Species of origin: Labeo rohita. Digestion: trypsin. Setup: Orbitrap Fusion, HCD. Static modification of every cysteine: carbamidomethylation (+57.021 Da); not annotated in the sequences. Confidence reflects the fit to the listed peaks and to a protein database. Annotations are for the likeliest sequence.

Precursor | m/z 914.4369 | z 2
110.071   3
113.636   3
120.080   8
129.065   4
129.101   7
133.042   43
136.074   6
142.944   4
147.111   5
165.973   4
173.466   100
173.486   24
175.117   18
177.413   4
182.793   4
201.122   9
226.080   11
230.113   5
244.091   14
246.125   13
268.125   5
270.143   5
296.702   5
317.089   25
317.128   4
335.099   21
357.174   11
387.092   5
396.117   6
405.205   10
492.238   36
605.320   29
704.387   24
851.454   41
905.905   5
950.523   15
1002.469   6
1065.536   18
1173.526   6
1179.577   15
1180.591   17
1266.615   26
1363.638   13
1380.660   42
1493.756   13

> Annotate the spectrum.
- y1 +R, 175.117
- y3 +TE, 405.205
- y4 +S, 492.238
- y5 +L, 605.320
- y6 +V, 704.387
- y7 +F, 851.454
- y8 +V, 950.523
- y9 +D, 1065.536
- y10 +N, 1179.577
- y11 +S, 1266.615
- y12 +N, 1380.660
- y13 +L, 1493.756
- b3 +SSC, 335.099
- y12-NH3, 1363.638
- b3-H2O, 317.089
- p-NH3++, 905.905
- internal LS, 201.122
- imm. F, 120.080
- imm. C(cam), 133.042

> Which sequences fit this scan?
* SSCLNSNDVFVLSTER (fairly high, 90%)